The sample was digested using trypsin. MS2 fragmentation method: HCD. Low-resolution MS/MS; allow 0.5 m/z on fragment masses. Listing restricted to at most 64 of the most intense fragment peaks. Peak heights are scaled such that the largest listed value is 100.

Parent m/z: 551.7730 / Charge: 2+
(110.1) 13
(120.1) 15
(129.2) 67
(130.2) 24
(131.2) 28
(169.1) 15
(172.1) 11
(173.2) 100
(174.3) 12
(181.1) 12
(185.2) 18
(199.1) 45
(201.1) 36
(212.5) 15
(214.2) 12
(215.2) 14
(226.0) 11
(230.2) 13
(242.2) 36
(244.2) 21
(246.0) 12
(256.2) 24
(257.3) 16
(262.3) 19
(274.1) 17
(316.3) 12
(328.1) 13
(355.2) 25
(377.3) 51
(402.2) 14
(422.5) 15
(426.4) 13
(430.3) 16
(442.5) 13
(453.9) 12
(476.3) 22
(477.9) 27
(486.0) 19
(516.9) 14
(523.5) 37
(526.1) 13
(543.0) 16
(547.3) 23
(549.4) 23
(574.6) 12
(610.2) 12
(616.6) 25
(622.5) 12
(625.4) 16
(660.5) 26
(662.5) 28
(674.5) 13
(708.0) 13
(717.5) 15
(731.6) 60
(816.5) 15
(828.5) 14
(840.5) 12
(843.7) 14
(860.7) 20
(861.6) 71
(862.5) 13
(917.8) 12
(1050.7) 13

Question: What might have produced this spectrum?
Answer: AGNEALAVDDK [99%]

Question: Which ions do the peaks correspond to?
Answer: y2 = 262.3, y3 = 377.3, y4 = 476.3, y5 = 547.3, y6 = 660.5, y7 = 731.6, y8 = 860.7, b2 = 129.2, y2-18 = 244.2, b4-17 = 355.2, a3 = 215.2, prec-18^2 = 543.0

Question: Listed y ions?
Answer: y2, y3, y4, y5, y6, y7 and y8.